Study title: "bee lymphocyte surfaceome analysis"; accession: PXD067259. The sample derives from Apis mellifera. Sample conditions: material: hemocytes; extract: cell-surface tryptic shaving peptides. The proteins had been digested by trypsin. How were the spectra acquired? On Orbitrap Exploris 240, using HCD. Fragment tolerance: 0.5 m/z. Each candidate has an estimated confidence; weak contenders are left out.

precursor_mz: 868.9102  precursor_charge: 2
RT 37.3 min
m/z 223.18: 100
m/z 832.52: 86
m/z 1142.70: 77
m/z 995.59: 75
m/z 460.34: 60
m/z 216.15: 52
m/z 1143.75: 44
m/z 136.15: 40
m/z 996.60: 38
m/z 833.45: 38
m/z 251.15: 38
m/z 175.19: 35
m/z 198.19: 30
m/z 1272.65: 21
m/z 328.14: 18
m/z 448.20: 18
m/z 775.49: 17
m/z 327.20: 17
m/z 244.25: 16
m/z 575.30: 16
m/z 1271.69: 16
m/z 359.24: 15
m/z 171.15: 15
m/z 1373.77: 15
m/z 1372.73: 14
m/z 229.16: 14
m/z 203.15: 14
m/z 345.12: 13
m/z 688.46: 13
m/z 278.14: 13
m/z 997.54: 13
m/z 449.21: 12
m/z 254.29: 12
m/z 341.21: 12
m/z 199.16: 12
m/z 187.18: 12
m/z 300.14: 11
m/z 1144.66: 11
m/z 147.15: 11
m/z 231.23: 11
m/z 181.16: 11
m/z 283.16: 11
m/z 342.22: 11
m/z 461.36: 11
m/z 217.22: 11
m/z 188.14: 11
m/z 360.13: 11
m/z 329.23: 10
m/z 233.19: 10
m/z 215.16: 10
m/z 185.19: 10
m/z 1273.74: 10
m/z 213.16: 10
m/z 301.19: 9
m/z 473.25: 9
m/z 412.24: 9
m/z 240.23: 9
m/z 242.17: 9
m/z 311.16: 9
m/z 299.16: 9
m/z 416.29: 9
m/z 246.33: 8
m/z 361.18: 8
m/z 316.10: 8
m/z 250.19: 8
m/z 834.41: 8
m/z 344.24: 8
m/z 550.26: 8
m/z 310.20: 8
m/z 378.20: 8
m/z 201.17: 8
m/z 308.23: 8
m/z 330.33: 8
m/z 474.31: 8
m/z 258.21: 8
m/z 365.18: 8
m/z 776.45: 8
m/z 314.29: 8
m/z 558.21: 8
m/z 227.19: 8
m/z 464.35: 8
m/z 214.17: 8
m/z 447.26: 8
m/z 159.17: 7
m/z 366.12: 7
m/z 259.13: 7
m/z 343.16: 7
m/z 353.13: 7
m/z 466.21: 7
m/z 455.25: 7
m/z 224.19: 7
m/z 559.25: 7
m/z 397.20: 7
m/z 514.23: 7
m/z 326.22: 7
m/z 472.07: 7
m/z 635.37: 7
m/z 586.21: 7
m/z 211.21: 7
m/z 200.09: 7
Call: SYNTEFYGSIDTLAR
Reliability: confident, 99%
Calculated monoisotopic mass: 1735.8053 Da; Precursor mass error: +0.3 ppm; Intensity explained: 52%; Termini: one end was not made by the enzyme; Order not shown by the fragments: S1-Y2
What each peak is:
223.18	a2
832.52	y8
1142.70	y10
995.59	y9
460.34	y4
1143.75	y10 iso1
136.15	imm. Y
996.60	y9 iso1
833.45	y8 iso1
251.15	b2
175.19	y1
448.20	b4-H2O
775.49	y7
575.30	y5
1271.69	y11
359.24	y3
1373.77	y12 iso1
1372.73	y12
229.16	y2-NH3
688.46	y6
341.21	y3-H2O
461.36	y4 iso1
233.19	b2-H2O
246.33	y2
365.18	b3
776.45	y7 iso1
466.21	b4